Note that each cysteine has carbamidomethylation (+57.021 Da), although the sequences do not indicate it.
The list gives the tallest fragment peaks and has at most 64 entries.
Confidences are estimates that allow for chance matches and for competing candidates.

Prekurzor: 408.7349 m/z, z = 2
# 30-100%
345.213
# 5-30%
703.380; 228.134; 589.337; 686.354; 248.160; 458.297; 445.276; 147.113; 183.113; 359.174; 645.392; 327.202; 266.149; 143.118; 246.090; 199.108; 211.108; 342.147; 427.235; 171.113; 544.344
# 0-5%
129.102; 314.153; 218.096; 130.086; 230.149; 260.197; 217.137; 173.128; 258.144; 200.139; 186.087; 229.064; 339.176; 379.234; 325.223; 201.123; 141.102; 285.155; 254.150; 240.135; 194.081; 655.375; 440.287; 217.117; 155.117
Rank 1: LNMIPTK
Certainty: 99%
Mass error: -2.8 ppm; Intensity explained: 74%; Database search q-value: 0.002; Measured neutral mass: 815.455 Da; Residues whose order the peaks leave open: none
Identified fragments: y_1 at 147.113; y_2 at 248.160; y_3 at 345.213; y_4 at 458.297; y_5 at 589.337; y_6 at 703.380; b_2 at 228.134; b_3 at 359.174; y_1-18 at 129.102; y_1-17 at 130.086; y_2-18 at 230.149; y_3-18 at 327.202; y_4-18 at 440.287; y_6-17 at 686.354; b_2-17 at 211.108; b_3-17 at 342.147; a_2 at 200.139; int PT-28 at 171.113; int PT at 199.108; int NM-28 at 218.096; int NM at 246.090

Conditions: The sample was sourced from Schaalia odontolytica. Sample conditions: material: cell wall; medium: brain heart infusion (BHI) broth; time: 24 h growth; extract: mutanolysin-released cell wall proteins. The digest was prepared with trypsin. The experiment used Orbitrap Fusion as its mass spectrometer.